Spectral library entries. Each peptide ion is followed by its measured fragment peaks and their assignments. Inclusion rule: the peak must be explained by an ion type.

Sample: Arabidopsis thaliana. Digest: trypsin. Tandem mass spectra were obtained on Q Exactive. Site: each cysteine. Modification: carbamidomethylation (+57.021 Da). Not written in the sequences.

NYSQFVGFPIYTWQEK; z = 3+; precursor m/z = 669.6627
363.166  8 <int(SQF)>
404.215  8 <y3>
493.202  6 <b4>
532.777  25 <y8(2+)>
579.256  4 <int(YTWQ)>
640.275  12 <b5>
691.345  32 <y5>
739.343  4 <b6>
779.341  14 <b7-NH3>
796.360  15 <b7>
836.392  7 <y6-H2O>
854.407  100 <y6>
925.420  12 <b8-H2O>
943.434  10 <b8>
967.494  34 <y7>
1064.547  88 <y8>
1268.641  19 <y10>
Estimated confidence: 0.99

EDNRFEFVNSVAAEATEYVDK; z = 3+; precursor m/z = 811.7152
469.706  4 <b7(2+)>
515.219  5 <b4>
524.278  14 <y4>
610.768  29 <b10-H2O(2+)>
619.782  16 <b10(2+)>
653.307  12 <y5>
754.368  25 <y6>
791.334  25 <b6>
807.391  5 <y7-H2O>
825.406  30 <y7>
920.391  16 <b7-H2O>
936.433  7 <y8-H2O>
938.403  52 <b7>
954.445  44 <y8>
1009.483  10 <a8>
1025.486  60 <y9>
1037.473  60 <b8>
1096.523  100 <y10>
1151.510  27 <b9>
1177.583  16 <y11-H2O>
1195.591  19 <y11>
1220.540  43 <b10-H2O>
1238.553  32 <b10>
Estimated confidence: 0.99

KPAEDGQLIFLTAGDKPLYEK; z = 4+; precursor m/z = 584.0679
413.169  5 <int(PAED)>
439.217  8 <y3>
475.252  8 <y8(2+)>
503.250  5 <int(PLYE)>
510.778  17 <y9(2+)>
523.258  2 <b5-H2O>
541.265  8 <b5>
552.301  8 <y4>
561.297  51 <y10(2+)>
580.275  3 <b6-H2O>
598.292  16 <b6>
608.834  7 <y11-H2O(2+)>
617.841  39 <y11(2+)>
631.346  5 <y5-H2O>
649.358  36 <y5>
682.371  13 <y12-H2O(2+)>
691.376  73 <y12(2+)>
709.314  6 <b7-NH3>
726.345  98 <b7>
747.919  23 <y13(2+)>
777.456  19 <y6>
811.435  10 <a8>
822.402  16 <b8-NH3>
834.436  3 <b16-NH3(2+)>
839.428  100 <b8>
892.478  9 <y7>
931.494  3 <y8-H2O>
935.485  7 <b9-NH3>
949.503  50 <y8>
952.513  17 <b9>
1020.541  48 <y9>
1099.582  5 <b10>
1103.583  6 <y10-H2O>
1121.589  86 <y10>
1234.669  24 <y11>
Estimated confidence: 0.99